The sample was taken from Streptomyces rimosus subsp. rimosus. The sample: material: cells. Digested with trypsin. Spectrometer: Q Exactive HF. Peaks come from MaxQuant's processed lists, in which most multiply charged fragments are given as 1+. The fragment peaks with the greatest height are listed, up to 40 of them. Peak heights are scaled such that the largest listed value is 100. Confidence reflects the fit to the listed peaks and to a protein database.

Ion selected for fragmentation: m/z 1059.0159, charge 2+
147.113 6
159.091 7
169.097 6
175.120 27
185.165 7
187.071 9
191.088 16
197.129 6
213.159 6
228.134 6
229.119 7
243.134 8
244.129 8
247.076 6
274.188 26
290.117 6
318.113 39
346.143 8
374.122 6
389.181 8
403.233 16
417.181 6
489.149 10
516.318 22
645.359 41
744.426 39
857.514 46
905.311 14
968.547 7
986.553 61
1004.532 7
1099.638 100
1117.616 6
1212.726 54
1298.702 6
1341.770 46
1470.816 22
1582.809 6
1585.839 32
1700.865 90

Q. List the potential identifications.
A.
1. ADMVDDEEILELVELEVR 0.99

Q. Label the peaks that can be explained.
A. [(1099.64, "y9"), (1700.87, "y14"), (986.55, "y8"), (1212.73, "y10"), (1341.77, "y11"), (857.51, "y7"), (645.36, "y5"), (318.11, "b3"), (744.43, "y6"), (1585.84, "y13"), (175.12, "y1"), (274.19, "y2"), (1470.82, "y12"), (516.32, "y4"), (403.23, "y3"), (489.15, "internal DDEE"), (187.07, "b2"), (243.13, "internal EI"), (346.14, "internal DMV"), (185.17, "internal LV-CO"), (229.12, "internal VE"), (968.55, "y8-H2O"), (213.16, "internal LV"), (417.18, "b4"), (374.12, "internal DEE"), (290.12, "a3"), (247.08, "internal DM")]

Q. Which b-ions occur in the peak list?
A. b2, b3 and b4.

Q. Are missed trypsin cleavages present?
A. None were missed.

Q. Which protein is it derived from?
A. Elongation factor Tu (tuf2, A0ABY3Z539), residues 140 to 157.